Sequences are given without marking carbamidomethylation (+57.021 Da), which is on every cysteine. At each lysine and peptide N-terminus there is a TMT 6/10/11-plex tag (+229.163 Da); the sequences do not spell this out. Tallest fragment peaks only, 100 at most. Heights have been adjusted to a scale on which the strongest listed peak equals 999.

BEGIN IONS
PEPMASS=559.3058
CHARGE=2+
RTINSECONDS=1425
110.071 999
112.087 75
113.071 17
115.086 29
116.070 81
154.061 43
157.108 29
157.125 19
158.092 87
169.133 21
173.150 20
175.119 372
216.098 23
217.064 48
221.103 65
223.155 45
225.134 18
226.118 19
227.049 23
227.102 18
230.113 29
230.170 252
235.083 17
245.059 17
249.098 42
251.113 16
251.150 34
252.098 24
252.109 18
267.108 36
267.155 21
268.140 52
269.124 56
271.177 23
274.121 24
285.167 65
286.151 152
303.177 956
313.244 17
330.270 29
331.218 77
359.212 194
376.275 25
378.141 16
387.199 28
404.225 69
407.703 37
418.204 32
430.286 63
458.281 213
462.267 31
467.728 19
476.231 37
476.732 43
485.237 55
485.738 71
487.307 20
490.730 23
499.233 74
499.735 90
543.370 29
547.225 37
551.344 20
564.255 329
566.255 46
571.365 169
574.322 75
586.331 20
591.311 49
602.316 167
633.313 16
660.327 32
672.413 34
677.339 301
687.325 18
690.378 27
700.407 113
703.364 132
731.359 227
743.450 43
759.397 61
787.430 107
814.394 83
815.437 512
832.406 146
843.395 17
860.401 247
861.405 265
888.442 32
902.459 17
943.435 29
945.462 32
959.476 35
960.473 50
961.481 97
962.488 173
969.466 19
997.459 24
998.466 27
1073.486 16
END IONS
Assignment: EVIEDQR
Posterior probability: 0.99
Competing matches: none
Error: -0.7 ppm; Explained intensity: 39%; Residues the ladder does not order: none
Identified fragments:
m/z 303.177: y2+
m/z 815.437: b5+
m/z 175.119: y1+
m/z 230.170: tag ion
m/z 458.281: b2+
m/z 359.212: b1+
m/z 571.365: b3+
m/z 286.151: y2-NH3+
m/z 700.407: b4+
m/z 158.092: y1-NH3+
m/z 331.218: a1+
m/z 112.087: R-NH3 immonium
m/z 285.167: y2-H2O+
m/z 430.286: a2+
m/z 759.397: y6+
m/z 672.413: a4+
m/z 660.327: y5+
m/z 418.204: y3+
m/z 543.370: a3+
m/z 157.108: y1-H2O+

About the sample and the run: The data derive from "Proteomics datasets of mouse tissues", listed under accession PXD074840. Sample origin: Mus musculus. Protease: trypsin. These are HCD spectra acquired on Orbitrap Exploris 240.